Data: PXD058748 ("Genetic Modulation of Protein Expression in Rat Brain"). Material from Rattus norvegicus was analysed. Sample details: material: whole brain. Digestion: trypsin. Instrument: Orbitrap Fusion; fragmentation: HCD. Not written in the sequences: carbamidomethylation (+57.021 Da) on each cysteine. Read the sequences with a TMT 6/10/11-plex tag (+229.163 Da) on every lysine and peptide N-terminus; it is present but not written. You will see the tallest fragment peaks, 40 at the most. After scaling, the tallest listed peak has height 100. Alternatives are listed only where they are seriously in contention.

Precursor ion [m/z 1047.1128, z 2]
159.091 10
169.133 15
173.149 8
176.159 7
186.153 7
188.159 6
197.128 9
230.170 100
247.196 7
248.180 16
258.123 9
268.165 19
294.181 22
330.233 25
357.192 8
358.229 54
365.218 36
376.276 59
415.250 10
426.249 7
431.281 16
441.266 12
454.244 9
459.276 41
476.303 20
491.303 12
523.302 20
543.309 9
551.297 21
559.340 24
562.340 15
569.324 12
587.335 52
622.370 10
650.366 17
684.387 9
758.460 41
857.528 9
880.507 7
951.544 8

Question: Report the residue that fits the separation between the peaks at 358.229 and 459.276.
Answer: They sit 101.047 apart, and that matches threonine (T) (residue mass 101.048).

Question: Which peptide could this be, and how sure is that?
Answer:
- QTQPPVAWVVPVADK | 99%

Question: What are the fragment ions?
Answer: imm W 159.091; int(PV-CO) 169.133; int(PV) 197.128; intact tag 230.170; int(AW) 258.123; int(PVA) 268.165; int(PPV) 294.181; a1 330.233; int(VAW) 357.192; b1 358.229; int(PPVA) 365.218; y1 376.276; a2 431.281; b2-H2O 441.266; int(PVAW) 454.244; b2 459.276; y2 491.303; int(PPVAW) 551.297; a3 559.340; y3 562.340; b3-H2O 569.324; b3 587.335; int(PPVAWV) 650.366; b4 684.387; y5 758.460; y6 857.528; b6 880.507; b7 951.544